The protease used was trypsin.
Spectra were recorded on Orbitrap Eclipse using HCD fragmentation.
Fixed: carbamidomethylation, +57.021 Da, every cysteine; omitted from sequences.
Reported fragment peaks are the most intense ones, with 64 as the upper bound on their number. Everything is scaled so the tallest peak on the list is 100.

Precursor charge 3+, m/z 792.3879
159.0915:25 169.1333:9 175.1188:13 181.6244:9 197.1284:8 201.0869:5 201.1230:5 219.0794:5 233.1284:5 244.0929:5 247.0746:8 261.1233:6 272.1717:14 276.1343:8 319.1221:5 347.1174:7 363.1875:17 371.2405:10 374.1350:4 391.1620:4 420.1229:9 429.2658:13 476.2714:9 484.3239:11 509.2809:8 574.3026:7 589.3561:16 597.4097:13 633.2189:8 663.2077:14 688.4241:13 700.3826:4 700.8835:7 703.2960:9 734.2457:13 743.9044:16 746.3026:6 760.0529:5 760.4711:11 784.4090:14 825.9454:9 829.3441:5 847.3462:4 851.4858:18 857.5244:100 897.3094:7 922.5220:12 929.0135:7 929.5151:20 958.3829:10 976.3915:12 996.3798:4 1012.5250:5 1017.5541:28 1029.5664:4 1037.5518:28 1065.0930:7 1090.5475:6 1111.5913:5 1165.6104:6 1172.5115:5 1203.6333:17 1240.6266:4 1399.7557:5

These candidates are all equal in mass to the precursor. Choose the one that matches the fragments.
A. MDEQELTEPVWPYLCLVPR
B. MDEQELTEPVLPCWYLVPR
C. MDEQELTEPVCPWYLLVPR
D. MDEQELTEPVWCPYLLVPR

Answer: D, MDEQELTEPVWCPYLLVPR.

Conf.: very strong
Fragment assignments: 175.1188 y1, 272.1717 y2, 371.2405 y3, 484.3239 y4, 597.4097 y5, 760.4711 y6, 857.5244 y7, 429.2658 y7^2, 1017.5541 y8, 509.2809 y8^2, 1203.6333 y9, 1399.7557 y11, 700.3826 y11^2, 247.0746 b2, 633.2189 b5, 746.3026 b6, 847.3462 b7, 976.3915 b8, 1172.5115 b10, 829.3441 b7-18, 958.3829 b8-18, 219.0794 a2, 169.1333 internal PV-28, 197.1284 internal PV, 233.1284 internal PY-28, 261.1233 internal PY, 319.1221 internal WC-28, 347.1174 internal WC, 159.0915 imm. W, 700.8835 y11^2 13C